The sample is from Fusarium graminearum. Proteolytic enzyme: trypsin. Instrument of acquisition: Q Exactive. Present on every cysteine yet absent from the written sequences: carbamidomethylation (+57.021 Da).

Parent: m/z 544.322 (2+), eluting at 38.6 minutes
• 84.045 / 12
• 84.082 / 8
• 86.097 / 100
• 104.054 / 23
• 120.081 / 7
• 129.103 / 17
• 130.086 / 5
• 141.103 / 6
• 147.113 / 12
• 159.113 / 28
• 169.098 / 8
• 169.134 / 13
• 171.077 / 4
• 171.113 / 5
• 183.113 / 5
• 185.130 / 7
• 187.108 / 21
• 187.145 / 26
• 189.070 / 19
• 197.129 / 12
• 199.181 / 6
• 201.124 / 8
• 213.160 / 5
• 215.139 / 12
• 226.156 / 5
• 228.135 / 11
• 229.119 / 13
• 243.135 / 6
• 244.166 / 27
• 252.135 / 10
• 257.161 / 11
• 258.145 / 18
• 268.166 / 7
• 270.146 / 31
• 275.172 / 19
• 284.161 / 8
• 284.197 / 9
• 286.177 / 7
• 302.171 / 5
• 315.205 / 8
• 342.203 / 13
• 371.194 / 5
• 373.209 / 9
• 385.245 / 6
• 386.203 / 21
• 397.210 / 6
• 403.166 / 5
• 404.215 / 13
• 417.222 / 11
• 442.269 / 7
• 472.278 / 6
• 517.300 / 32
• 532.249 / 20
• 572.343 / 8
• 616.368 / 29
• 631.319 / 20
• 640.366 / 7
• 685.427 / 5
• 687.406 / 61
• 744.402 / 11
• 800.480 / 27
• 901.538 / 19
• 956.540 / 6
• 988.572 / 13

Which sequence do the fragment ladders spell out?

The precursor is at m/z 544.322, its charge is 2+, and its neutral mass is 1086.629 Da.

y ladder as read from the C-terminus, with water plus a proton (19.018) as the base:
y1 147.113: +128.095 = K
y2 275.172: +128.059 = Q
y3 404.215: +129.043 = E
y4 517.300: +113.085 = L/I
y5 616.368: +99.068 = V
y6 687.406: +71.038 = A
y8 901.538: +214.132 = possibly L/I + T (order not shown)
y9 988.572: +87.034 = S
Subtract the last y ion from the whole peptide (MH+): 99.06 = V

From the N-terminus, the b series, with one proton (1.007) as its origin:
b2 187.108: +186.101 = possibly S + V (order not shown)
b 472.278: +285.170 = unidentified residues

Sequence with mass gaps: VS{214.132}AVLEQK. Mass does not tell L from I, so L stands for either.

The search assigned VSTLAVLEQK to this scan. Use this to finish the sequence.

Gap 214.132 -> TL (214.132)
The peptide's calculated mass is 1086.628 Da.

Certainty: 0.99
Peak labels: 147.113 is y1 +K, 275.172 is y2 +Q, 404.215 is y3 +E, 517.300 is y4 +L, 616.368 is y5 +V, 687.406 is y6 +A, 901.538 is y8 +TL, 988.572 is y9 +S, 187.108 is b2 +VS, 472.278 is b5 +TLA, 129.103 is y1-H2O, 130.086 is y1-NH3, 257.161 is y2-H2O, 258.145 is y2-NH3, 386.203 is y3-H2O, 442.269 is y8-H2O^2, 169.098 is b2-H2O, 270.146 is b3-H2O, 159.113 is a2, 171.113 is internal-AV, 185.130 is internal-LA, 187.145 is internal-TL-CO, 197.129 is internal-TL-H2O, 213.160 is internal-VL, 215.139 is internal-TL, 243.135 is internal-LE, 268.166 is internal-TLA-H2O, 284.161 is internal-STL-H2O, 284.197 is internal-LAV, 286.177 is internal-TLA, 302.171 is internal-STL, 342.203 is internal-VLE, 371.194 is internal-LEQ, 373.209 is internal-STLA, 385.245 is internal-TLAV, 84.045 is immonium E-H2O, 84.082 is immonium K-NH3, 86.097 is immonium L/I